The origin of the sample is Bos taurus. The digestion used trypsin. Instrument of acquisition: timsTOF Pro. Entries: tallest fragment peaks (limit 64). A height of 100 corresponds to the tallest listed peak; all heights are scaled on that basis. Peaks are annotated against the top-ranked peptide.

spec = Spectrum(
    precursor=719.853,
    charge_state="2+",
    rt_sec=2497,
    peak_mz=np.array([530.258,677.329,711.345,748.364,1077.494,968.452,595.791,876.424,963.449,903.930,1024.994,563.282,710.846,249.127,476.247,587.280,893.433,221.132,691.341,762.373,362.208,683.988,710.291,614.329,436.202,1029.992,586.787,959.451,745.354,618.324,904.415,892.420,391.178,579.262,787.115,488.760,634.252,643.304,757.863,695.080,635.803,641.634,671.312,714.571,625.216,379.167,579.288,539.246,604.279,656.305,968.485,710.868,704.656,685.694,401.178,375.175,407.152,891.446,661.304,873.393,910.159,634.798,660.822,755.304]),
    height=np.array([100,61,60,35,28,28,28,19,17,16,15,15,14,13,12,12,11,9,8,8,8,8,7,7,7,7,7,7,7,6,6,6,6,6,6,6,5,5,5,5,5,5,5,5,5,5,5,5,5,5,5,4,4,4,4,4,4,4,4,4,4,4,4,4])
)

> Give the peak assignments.
530.258 (y4), 677.329 (y5 +F), 748.364 (y6 +A), 876.424 (y7 +Q), 963.449 (y8 +S), 1077.494 (y9 +N), 539.246 (y9++), 595.791 (y10++ +L), 249.127 (b2 +TF), 362.208 (b3 +L), 476.247 (b4 +N), 563.282 (b5 +S), 691.341 (b6 +Q), 762.373 (b7 +A), 586.787 (y10-H2O++), 587.280 (y10-NH3++), 660.822 (y11-NH3++), 745.354 (b7-NH3), 891.446 (b8-H2O), 892.420 (b8-NH3), 221.132 (a2), 710.846 (precursor-H2O++), 711.345 (precursor-NH3++), 401.178 (NSQA internal)

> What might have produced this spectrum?
TFLNSQAFPEER
ID confidence: secure

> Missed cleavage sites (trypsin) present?
None present.

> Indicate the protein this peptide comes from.
Aminopeptidase NAALADL1 (NAALADL1, A6QPB7), residues 669 to 680.

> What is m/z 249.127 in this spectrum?
m/z 249.127 corresponds to b2, i.e. the first 2 residues (TF), charge 1+.

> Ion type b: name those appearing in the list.
b2, b3, b4, b5, b6 and b7.